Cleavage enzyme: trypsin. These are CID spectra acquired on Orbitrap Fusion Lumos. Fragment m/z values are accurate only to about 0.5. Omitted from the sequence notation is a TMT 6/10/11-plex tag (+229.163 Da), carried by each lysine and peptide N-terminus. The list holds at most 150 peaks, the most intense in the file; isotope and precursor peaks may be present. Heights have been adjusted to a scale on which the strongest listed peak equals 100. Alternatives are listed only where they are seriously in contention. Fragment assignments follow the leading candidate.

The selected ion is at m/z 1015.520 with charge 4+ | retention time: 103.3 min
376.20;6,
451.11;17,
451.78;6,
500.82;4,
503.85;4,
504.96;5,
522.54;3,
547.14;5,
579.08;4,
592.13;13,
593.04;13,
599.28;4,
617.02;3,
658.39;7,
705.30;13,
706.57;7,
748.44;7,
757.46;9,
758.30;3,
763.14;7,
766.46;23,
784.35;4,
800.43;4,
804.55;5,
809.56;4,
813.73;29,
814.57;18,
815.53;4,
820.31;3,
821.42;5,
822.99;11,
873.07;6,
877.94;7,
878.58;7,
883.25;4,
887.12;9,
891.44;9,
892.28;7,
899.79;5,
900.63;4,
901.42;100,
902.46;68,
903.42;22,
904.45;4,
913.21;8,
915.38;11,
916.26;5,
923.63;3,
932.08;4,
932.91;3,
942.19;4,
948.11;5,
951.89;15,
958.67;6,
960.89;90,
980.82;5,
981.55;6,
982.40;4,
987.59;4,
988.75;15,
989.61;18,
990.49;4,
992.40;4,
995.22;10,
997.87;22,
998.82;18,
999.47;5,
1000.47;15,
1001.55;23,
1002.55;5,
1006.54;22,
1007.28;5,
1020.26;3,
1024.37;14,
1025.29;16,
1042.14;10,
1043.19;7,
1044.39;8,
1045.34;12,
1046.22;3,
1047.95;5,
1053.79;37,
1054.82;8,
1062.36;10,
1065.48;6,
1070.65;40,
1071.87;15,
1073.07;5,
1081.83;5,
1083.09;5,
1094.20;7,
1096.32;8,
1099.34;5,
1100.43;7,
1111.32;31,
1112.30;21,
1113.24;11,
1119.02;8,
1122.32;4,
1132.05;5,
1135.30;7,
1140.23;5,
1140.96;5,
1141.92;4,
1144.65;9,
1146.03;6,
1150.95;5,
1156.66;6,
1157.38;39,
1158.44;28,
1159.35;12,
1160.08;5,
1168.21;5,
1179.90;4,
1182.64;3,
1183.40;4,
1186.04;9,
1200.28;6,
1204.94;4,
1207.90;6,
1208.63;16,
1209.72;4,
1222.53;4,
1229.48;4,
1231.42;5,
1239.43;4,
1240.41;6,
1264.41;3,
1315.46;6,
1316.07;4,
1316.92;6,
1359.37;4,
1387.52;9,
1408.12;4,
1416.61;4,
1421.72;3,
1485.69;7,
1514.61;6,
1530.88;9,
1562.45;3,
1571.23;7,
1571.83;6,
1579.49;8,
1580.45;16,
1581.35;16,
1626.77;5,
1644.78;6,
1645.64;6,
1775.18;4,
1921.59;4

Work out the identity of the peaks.
y6	901.42
b16²⁺	960.89
y6 M+1	902.46
y19²⁺	1070.65
b9	1157.38
b9 M+1	1158.44
b13²⁺	766.46
y17²⁺	1006.54
y6²⁺	451.11
y7	1000.47
b17²⁺	988.75
b18²⁺	1024.37
y3	592.13
y4	705.30
b14²⁺	822.99
b7	915.38
y18²⁺	1042.14
b8	1044.39
y1	376.20
b14	1644.78
b14 M+1	1645.64
b13-NH3	1514.61
b7 M+1	916.26

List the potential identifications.
NGQESGLEIGTDTIQFGAPASNGNENEVVPVLSEK, 99%

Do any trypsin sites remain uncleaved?
No missed cleavages.

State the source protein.
Protein PRRC2C (PRRC2C, Q9Y520), residues 2041 to 2075.